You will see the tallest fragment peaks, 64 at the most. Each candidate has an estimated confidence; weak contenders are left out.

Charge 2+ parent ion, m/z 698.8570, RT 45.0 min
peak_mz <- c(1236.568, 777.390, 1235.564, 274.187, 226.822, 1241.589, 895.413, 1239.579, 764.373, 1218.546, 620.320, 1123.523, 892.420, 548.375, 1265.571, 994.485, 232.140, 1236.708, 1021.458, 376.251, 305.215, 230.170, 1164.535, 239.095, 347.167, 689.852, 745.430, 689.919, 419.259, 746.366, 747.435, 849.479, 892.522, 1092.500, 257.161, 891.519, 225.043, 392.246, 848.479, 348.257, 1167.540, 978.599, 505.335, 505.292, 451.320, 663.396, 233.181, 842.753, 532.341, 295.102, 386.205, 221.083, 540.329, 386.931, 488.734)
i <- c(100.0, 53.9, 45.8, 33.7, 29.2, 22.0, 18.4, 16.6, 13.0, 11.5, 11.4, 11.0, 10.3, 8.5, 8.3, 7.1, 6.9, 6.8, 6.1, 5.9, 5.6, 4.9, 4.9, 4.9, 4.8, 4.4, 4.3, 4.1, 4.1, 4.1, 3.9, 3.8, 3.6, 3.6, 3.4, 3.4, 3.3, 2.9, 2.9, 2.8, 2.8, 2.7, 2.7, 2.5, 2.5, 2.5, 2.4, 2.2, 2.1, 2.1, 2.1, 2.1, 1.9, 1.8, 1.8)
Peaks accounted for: 257.161 is y2-NH3+ | 274.187 is y2+ | 305.215 is intact tag | 348.257 is a1+ | 376.251 is b1+ | 386.205 is y3-NH3+ | 505.292 is b2+ | 620.320 is b3+ | 689.852 is prec-H2O++ | 746.366 is b5-H2O+ | 764.373 is b5+ | 777.390 is y7+ | 892.420 is y8+ | 895.413 is b6+ | 994.485 is b7+ | 1021.458 is y9+ | 1123.523 is b8+
What it could be: {"[+304.2071]-AEDGSMVEVR": "almost certain"}
Modifications: a TMTpro tag on the N-terminus | Calculated mass: 1395.6989 Da | Intensity explained: 36% | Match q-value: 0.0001 | Protein: Adenylate cyclase (cyaA, Q6MNW4) | Residues: 580-589 | Species: Bdellovibrio bacteriovorus | Precursor neutral mass: 1395.699 Da | Order taken from the database: G4-S5, V9-R10

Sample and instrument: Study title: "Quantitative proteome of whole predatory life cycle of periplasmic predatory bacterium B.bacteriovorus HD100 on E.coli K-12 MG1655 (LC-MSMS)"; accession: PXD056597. The sample was obtained from Bdellovibrio bacteriovorus HD100. Recorded for this sample: strain: HD100 and K-12 MG1655; material: cell pellet; genotype: wild type; medium: Ca/HEPES buffer. Cleaved with trypsin. Data were collected on Orbitrap Fusion Lumos.